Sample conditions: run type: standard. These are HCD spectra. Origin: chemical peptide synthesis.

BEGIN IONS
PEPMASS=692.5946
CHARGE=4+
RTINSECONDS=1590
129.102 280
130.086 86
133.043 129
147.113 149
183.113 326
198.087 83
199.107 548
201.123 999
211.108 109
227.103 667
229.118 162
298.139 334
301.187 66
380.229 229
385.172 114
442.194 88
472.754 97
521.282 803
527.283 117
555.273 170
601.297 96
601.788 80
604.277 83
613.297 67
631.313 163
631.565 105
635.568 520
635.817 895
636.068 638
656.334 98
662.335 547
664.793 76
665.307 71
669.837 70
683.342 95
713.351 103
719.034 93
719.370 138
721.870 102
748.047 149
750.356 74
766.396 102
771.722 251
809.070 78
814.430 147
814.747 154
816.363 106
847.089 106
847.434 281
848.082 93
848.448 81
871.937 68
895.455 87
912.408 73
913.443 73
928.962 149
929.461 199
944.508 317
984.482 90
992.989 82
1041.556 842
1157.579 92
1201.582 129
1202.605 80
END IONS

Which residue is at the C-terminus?
Lysine (K).

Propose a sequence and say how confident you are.
EVPEASGLQNDGKQLC(+57.02)PPGKPTTSEK
Match confidence: secure, 99%

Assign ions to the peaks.
147.113: y1; 662.335: y6; 944.508: y9; 472.754: y9^2; 1041.556: y10; 521.282: y10^2; 1201.582: y11; 601.297: y11^2; 721.870: y13^2; 814.430: y15^2; 871.937: y16^2; 928.962: y17^2; 992.989: y18^2; 719.034: y20^3; 748.047: y21^3; 771.722: y22^3; 814.747: y23^3; 847.089: y24^3; 635.568: y24^4; 229.118: b2; 129.102: y1-H2O; 130.086: y1-NH3; 713.351: y13-NH3^2; 984.482: y18-NH3^2; 211.108: b2-H2O; 201.123: a2; 199.107: int(PT); 227.103: int(PE); 298.139: int(PEA); 380.229: int(PPGK); 385.172: int(PEAS); 442.194: int(PEASG); 555.273: int(PEASGL); 133.043: imm(C(cam)); 635.817: y24^4 M+1; 636.068: y24^4 M+2; 719.370: y20^3 M+1; 929.461: y17^2 M+1